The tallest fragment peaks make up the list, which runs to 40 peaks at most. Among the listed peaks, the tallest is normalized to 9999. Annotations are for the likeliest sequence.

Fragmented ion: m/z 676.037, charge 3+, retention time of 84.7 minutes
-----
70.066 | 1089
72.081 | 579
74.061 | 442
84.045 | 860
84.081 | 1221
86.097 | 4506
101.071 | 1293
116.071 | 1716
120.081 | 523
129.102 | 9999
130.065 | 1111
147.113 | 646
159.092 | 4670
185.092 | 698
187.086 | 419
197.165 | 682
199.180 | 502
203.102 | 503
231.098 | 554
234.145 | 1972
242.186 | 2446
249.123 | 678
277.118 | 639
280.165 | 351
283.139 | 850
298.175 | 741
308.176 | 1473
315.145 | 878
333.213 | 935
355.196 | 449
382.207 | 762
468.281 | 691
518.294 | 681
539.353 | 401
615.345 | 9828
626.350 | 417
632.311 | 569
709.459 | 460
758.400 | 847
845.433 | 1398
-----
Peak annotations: {"70.066": "P immonium", "72.081": "V immonium", "74.061": "y1 2+", "84.045": "Q-NH3 immonium", "84.081": "K-NH3 immonium", "86.097": "L/I immonium", "101.071": "Q immonium", "129.102": "y1-H2O", "147.113": "y1", "159.092": "W immonium", "185.092": "internal PS", "203.102": "internal SE(+14.02)-CO", "231.098": "internal SE(+14.02)", "234.145": "y2", "242.186": "b2", "280.165": "internal IPS-H2O", "283.139": "internal PGQ", "298.175": "internal IPS", "308.176": "y6 2+", "315.145": "internal WQ", "333.213": "y3", "355.196": "internal PSIG", "382.207": "internal PGQV", "468.281": "internal PSIGL", "518.294": "y5", "539.353": "b5", "615.345": "y6", "709.459": "b7", "758.400": "y7", "845.433": "y8"}
Match: KIPSIGLGTWQSE(+14.02)PGQVSK, probability 0.90
Elemental formula: C91H148N24O28
Matched intensity: 88%
Backbone bonds with an ion: 10 of 18
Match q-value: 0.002
Order taken from the database: K1-I2, P3-I5, G6-L7, G8-Q11, G15-Q16

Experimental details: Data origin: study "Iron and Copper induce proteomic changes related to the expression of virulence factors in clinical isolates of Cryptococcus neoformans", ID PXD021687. The sample was taken from Cryptococcus neoformans VNI. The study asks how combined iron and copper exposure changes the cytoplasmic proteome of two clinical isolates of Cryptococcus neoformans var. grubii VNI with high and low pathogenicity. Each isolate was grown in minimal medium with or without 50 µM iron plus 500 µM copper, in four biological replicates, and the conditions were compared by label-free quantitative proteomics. Recorded for this sample: strain: clinical isolate 2807 (VNI); material: cytoplasmic protein extract of yeast cells; medium: minimal medium. Proteins were cut into peptides with trypsin. Mass spectrometer used: Q Exactive HF.